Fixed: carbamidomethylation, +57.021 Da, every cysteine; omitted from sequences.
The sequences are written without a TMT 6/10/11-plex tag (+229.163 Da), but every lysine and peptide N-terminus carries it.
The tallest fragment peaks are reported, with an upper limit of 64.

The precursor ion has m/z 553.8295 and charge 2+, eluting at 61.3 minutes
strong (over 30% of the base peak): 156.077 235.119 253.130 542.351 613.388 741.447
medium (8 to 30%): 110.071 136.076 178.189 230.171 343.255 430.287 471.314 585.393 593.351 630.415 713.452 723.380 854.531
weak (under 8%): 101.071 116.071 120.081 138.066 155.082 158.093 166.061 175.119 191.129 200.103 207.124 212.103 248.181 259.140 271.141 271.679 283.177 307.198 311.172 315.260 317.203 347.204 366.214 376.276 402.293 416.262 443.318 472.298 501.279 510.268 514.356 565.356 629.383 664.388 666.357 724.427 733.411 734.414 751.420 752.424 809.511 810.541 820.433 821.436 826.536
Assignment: LQAAQLPH
Chance of being right: 99%
Could also be: n/a
Molecular formula: C47[13C]4H84N13[15N]O13
Calculated monoisotopic mass: 1105.6447 Da
Error: -0.2 ppm
Intensity explained: 75%
Bonds covered: 7 of 7
Protein match: Macrosialin (CD68, P34810)
Position in protein: 297-304
Species: Homo sapiens
Observed mass: 1105.644 Da
Peptide ends: one end was not made by the enzyme
Order not shown by the fragments: none
Annotation: b_5 = 741.447; y_2-H2O = 235.119; b_4 = 613.388; y_1 = 156.077; y_2 = 253.130; b_3 = 542.351; b_2 = 471.314; a_5 = 713.452; cleaved tag = 230.171; b_6 = 854.531; imm H = 110.071; b_1 = 343.255; a_4 = 585.393; a_6 = 826.536; a_1 = 315.260; a_3 = 514.356; imm Q = 101.071; int QA = 200.103; a_2 = 443.318; y_3 = 366.214; int QAA = 271.141; b_5-NH3 = 724.427; y_1-H2O = 138.066

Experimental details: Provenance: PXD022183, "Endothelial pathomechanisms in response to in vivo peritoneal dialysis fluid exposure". Taxon: Homo sapiens. Proteins were proteolysed with trypsin. Precursors were fragmented using HCD; instrument: Q Exactive.